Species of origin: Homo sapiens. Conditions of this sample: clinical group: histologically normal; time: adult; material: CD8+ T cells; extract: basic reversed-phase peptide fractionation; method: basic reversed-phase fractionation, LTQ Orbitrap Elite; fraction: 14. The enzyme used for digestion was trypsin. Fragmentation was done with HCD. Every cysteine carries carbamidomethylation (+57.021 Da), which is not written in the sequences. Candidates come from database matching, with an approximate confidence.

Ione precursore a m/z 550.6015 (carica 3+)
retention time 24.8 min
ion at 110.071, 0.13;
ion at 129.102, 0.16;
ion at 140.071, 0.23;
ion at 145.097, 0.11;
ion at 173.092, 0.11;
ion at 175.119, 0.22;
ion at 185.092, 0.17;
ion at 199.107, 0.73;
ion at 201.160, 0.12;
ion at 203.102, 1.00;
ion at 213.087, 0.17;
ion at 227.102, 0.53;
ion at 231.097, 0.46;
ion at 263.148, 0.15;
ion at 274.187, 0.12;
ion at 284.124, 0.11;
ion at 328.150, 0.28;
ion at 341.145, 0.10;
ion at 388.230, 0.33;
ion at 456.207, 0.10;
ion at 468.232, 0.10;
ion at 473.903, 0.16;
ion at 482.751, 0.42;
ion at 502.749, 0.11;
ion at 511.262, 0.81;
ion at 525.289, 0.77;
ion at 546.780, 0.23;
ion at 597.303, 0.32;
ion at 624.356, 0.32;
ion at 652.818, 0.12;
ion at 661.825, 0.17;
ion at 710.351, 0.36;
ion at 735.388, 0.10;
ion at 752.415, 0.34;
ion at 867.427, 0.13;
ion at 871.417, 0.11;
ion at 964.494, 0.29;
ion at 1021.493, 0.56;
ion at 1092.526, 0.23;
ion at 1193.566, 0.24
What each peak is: y1+ +R (175.119), y2+ +V (274.187), y3+ +N (388.230), y4+ +H (525.289), y4++ (263.148), y5+ +V (624.356), y6+ +Q (752.415), y8+ +PN[+0.9840] (964.494), y8++ (482.751), y9++ +G (511.262), y10++ +A (546.780), y11++ +T (597.303), y12++ +E (661.825), y13++ +P (710.351), y13+++ (473.903), b2+ +TE (231.097), b3+ +P (328.150), y6-NH3+ (735.388), y9-NH3++ (502.749), y12-H2O++ (652.818), b2-H2O+ (213.087), a2+ (203.102), int(TA-CO) (145.097), int(TA) (173.092), int(EP-CO) (199.107), int(EP) (227.102), int(PN[+0.9840]Q) (341.145), int(PETAG) (456.207), Imm-H (110.071)
Peptide: TEPETAGPN[+0.9840]QVHNVR, probability 0.98
Mods: deamidation on N9
Elemental formula: C68H108N22O26
Calculated mass: 1648.7805 Da
Error: +1.3 ppm
Matched intensity: 81%
Protein: RAS protein activator like-3 (RASAL3, Q86YV0)
Residues: 188-202
Precursor neutral mass: 1648.783 Da